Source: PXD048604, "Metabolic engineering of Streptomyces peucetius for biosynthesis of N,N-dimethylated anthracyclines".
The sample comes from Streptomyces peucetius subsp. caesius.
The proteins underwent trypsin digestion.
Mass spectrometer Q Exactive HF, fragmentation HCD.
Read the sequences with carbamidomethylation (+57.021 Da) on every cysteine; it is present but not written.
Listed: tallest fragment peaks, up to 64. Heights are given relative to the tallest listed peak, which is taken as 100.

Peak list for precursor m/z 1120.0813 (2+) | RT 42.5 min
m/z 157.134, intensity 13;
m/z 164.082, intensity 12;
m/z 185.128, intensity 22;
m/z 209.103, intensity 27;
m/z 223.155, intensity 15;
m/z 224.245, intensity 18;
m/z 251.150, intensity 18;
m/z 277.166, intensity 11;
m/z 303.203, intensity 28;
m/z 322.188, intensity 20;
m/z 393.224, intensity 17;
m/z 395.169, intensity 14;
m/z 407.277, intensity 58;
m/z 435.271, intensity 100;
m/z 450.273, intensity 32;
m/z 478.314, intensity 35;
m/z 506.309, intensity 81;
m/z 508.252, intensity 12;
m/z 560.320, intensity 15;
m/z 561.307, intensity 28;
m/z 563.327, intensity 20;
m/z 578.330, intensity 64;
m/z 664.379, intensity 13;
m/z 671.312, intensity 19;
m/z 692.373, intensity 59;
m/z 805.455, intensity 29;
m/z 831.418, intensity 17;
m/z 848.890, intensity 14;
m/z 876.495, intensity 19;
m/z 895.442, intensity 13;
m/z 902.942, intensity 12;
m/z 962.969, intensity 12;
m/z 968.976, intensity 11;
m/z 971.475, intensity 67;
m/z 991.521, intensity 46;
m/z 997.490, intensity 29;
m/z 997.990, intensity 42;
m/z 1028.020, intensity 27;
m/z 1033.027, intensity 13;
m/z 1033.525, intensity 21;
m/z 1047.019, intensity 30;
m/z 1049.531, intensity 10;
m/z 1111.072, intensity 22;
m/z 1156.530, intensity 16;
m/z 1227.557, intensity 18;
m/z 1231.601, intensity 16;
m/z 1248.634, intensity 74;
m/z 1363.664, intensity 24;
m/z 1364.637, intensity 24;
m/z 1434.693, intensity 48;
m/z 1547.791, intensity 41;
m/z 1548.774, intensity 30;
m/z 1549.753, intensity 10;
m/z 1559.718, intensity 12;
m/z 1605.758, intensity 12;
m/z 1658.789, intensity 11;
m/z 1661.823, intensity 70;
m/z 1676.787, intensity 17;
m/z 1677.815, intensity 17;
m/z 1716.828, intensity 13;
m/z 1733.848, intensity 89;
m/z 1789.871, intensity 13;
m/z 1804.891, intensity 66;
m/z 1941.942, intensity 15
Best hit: ALLHAGEIADQAREADQFGVK - firm
Molecular formula: C97H155N29O32
Matched intensity: 83%
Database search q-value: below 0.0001
Organism: Streptomyces peucetius
Neutral mass: 2238.148 Da
Fragment assignments: 157.134 = a2, 185.128 = b2, 209.103 = internal HA, 223.155 = internal LH-CO, 251.150 = internal LH, 303.203 = y3, 322.188 = internal LHA, 395.169 = internal HAGE, 407.277 = a4, 435.271 = b4, 450.273 = y4, 478.314 = a5, 506.309 = b5, 561.307 = y5-NH3, 563.327 = b6, 578.330 = y5, 664.379 = a7, 692.373 = b7, 805.455 = b8, 831.418 = b16 2+, 876.495 = b9, 895.442 = b17 2+, 902.942 = y17 2+, 962.969 = y18-NH3 2+, 968.976 = b18 2+, 971.475 = y18 2+, 991.521 = b10, 997.490 = b19 2+, 997.990 = b19 2+ isotope, 1028.020 = y19 2+, 1047.019 = b20 2+, 1049.531 = y9, 1111.072 = precursor-H2O 2+, 1231.601 = y11-NH3, 1248.634 = y11, 1363.664 = y12, 1434.693 = y13, 1547.791 = y14, 1661.823 = b16, 1716.828 = y16-NH3, 1733.848 = y16, 1789.871 = b17, 1804.891 = y17, 1941.942 = y18